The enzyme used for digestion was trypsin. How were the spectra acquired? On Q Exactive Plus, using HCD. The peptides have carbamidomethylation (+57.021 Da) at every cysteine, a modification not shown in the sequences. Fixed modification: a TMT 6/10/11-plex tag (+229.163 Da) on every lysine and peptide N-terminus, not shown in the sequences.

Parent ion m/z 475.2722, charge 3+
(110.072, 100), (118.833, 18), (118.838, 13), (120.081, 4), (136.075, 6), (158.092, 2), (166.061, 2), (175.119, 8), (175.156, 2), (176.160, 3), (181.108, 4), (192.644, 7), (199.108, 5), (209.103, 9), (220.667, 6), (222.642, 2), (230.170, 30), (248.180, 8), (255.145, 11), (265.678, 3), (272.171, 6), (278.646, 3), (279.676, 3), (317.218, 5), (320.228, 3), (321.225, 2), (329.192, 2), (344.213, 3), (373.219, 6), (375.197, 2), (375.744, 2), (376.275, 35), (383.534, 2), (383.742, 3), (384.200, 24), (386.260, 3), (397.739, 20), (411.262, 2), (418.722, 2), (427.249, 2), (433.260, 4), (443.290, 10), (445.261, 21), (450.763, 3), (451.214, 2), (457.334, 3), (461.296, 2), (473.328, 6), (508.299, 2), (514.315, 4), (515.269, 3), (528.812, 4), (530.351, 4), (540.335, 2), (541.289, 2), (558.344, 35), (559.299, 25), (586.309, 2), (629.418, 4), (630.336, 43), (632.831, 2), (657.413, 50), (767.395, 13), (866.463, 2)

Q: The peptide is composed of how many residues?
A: 10 residues long.

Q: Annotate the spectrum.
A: 175.119 [y1 +R] | 272.171 [y2 +P] | 373.219 [y3 +T] | 559.299 [y4 +W] | 630.336 [y5 +A] | 767.395 [y6 +H] | 384.200 [y6^2+] | 866.463 [y7 +V] | 344.213 [b1 +N] | 445.261 [b2 +T] | 558.344 [b3 +L] | 657.413 [b4 +V] | 397.739 [b5^2+ +H] | 433.260 [b6^2+ +A] | 158.092 [y1-NH3] | 255.145 [y2-NH3] | 541.289 [y4-H2O] | 375.197 [y6-H2O^2+] | 427.249 [b2-H2O] | 540.335 [b3-H2O] | 530.351 [a3] | 629.418 [a4] | 181.108 [HA-CO internal] | 199.108 [TP internal] | 209.103 [HA internal] | 110.072 [imm H] | 230.170 [intact tag]

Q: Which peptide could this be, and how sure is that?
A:
  NTLVHAWTPR | high, 99%